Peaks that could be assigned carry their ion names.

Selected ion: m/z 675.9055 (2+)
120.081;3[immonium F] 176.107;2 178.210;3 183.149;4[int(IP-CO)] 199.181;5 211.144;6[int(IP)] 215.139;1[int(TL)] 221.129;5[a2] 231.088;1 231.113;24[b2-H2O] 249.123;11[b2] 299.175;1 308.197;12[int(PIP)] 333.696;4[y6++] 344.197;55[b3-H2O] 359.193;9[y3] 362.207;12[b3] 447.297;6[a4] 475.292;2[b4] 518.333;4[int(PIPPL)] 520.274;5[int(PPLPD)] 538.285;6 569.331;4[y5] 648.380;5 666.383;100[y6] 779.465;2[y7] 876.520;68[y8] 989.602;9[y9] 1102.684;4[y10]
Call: FTLIPIPPLPDK (confident, 99%)
Modifications: none
Calculated monoisotopic mass: 1349.7959 Da
Matched intensity: 94%
Backbone bonds with an ion: 7 of 11
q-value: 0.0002
Residues whose order the peaks leave open: F1-T2, P8-L9, P10-K12

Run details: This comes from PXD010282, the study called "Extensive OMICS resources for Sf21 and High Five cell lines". Species listed for the study: Spodoptera frugiperda and Trichoplusia ni. Protein digestion was performed with trypsin. The peak lists were processed by MaxQuant, which moves fragments of known charge to their 1+ m/z.